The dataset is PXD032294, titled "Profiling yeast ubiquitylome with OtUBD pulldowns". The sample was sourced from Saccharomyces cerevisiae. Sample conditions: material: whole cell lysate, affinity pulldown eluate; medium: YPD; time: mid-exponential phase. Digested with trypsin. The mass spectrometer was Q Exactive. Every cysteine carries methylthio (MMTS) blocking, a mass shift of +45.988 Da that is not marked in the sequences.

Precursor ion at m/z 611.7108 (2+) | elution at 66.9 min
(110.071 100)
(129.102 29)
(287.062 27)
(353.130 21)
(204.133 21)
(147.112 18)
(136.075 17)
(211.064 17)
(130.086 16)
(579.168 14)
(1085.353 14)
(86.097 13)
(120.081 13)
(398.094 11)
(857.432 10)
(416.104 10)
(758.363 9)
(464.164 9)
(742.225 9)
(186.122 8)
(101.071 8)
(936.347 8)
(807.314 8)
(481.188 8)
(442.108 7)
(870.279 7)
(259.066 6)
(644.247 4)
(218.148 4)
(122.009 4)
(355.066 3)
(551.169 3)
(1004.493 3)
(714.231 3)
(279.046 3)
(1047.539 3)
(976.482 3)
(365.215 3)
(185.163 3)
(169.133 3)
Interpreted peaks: [(147.112, "y1 +K"), (204.133, "y2 +G"), (353.130, "y3 +C"), (481.188, "y4 +Q"), (644.247, "y5 +Y"), (807.314, "y6 +Y"), (936.347, "y7 +E"), (1085.353, "y8 +C"), (287.062, "b2 +HC"), (416.104, "b3 +E"), (579.168, "b4 +Y"), (742.225, "b5 +Y"), (870.279, "b6 +Q"), (129.102, "y1-H2O"), (130.086, "y1-NH3"), (186.122, "y2-H2O"), (464.164, "y4-NH3"), (398.094, "b3-H2O"), (259.066, "a2"), (551.169, "a4"), (714.231, "a5"), (279.046, "int(CE)"), (442.108, "int(CEY)"), (101.071, "Imm-Q"), (110.071, "Imm-H"), (136.075, "Imm-Y")]
Sequence: HCEYYQCGK
Estimated confidence: 99%
Alternative assignments: nothing close
Mods: only the fixed ones
Elemental formula: C50H71N13O15S4
Monoisotopic mass: 1221.4075 Da
Share of listed intensity explained: 81%